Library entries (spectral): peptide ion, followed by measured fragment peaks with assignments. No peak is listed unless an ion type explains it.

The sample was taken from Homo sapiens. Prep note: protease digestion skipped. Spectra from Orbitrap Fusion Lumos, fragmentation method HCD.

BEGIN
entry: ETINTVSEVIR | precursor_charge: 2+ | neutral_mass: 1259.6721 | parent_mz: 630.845
idx | mass/charge | RA | ion
1 | 175.119 | 151 | y1
2 | 183.113 | 63 | int TV-H2O
3 | 187.144 | 69 | int TI-CO
4 | 201.124 | 63 | int TV
5 | 203.103 | 102 | a2
6 | 213.087 | 297 | b2-H2O
7 | 215.139 | 120 | int TI
8 | 216.098 | 71 | int NT
9 | 228.134 | 155 | int IN
10 | 231.097 | 179 | b2
11 | 326.171 | 125 | b3-H2O
12 | 387.272 | 77 | y3
13 | 450.250 | 85 | y8-H2O(2+)
14 | 450.747 | 98 | y8-NH3(2+)
15 | 516.314 | 137 | y4
16 | 541.265 | 70 | b5-H2O
17 | 603.347 | 775 | y5
18 | 702.415 | 602 | y6
19 | 803.461 | 578 | y7
20 | 899.495 | 107 | y8-H2O
21 | 900.480 | 225 | y8-NH3
22 | 917.506 | 1000 | y8
23 | 1030.591 | 244 | y9
END
Confidence in the match: 99%

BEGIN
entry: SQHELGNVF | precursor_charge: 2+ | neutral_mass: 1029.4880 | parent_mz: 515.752
idx | mass/charge | RA | ion
1 | 110.071 | 167 | imm H
2 | 120.081 | 963 | imm F
3 | 166.086 | 777 | y1
4 | 375.164 | 167 | b7-NH3(2+)
5 | 383.678 | 124 | b7(2+)
6 | 482.200 | 281 | b4
7 | 595.284 | 249 | b5
8 | 652.307 | 148 | b6
9 | 738.354 | 125 | a7
10 | 748.343 | 151 | b7-H2O
11 | 766.347 | 1000 | b7
12 | 865.416 | 400 | b8
END
Confidence in the match: 98%

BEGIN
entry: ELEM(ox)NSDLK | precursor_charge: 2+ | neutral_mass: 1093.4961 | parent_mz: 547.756
idx | mass/charge | RA | ion
1 | 129.102 | 915 | y1-H2O
2 | 130.086 | 232 | y1-NH3
3 | 147.113 | 758 | y1
4 | 215.139 | 969 | a2
5 | 225.123 | 312 | b2-H2O
6 | 260.196 | 747 | y2
7 | 354.166 | 225 | b3-H2O
8 | 426.690 | 220 | y7(2+)
9 | 462.255 | 350 | y4
10 | 559.272 | 250 | y5-NH3
11 | 576.298 | 678 | y5
12 | 723.334 | 831 | y6
13 | 834.363 | 202 | y7-H2O
14 | 852.378 | 1000 | y7
END
Confidence in the match: 99%